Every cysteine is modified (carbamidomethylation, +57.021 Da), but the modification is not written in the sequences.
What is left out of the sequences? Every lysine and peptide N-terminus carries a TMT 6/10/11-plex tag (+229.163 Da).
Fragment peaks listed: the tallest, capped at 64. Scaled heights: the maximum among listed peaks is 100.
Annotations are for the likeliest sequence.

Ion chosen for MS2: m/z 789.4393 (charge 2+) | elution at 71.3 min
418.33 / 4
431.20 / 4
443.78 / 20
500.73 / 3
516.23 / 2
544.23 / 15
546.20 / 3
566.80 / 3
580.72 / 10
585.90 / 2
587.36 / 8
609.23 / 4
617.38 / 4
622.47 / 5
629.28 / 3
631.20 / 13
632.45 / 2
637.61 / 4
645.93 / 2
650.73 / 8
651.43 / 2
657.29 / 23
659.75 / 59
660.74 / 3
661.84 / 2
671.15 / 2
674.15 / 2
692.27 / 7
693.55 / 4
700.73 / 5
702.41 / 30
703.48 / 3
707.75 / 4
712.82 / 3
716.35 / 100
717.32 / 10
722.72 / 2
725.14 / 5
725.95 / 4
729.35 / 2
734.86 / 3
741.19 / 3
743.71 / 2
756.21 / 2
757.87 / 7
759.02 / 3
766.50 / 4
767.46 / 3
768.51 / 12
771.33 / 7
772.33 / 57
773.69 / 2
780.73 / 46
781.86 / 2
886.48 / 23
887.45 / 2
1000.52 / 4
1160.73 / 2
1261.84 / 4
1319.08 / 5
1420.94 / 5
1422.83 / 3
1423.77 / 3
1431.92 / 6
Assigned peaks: 418.33 -> y_4, 580.72 -> b_6^2, 587.36 -> b_1, 631.20 -> b_7^2, 659.75 -> b_8^2, 692.27 -> y_6, 716.35 -> b_9^2, 780.73 -> prec-H2O^2, 886.48 -> b_4, 887.45 -> b_4 13C, 1000.52 -> b_5, 1160.73 -> b_6, 1261.84 -> b_7, 1431.92 -> b_9
Hits:
* KLADNCTGLQ - 99%
Molecular formula: C61[13C]8H118N16[15N]2O21S; Bonds covered: 7 of 9; Species: Paratrimastix pyriformis; Cleavage: one end was not made by the enzyme

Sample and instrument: Source organism: Paratrimastix pyriformis. Conditions of this sample: material: cells; tmt channels: differential centrifugation subcellular fractions (LOPIT). The digesting enzyme was trypsin. Instrument used: Orbitrap Fusion. Fragmentation used: CID. The fragment scans are low resolution (about ±0.5 m/z).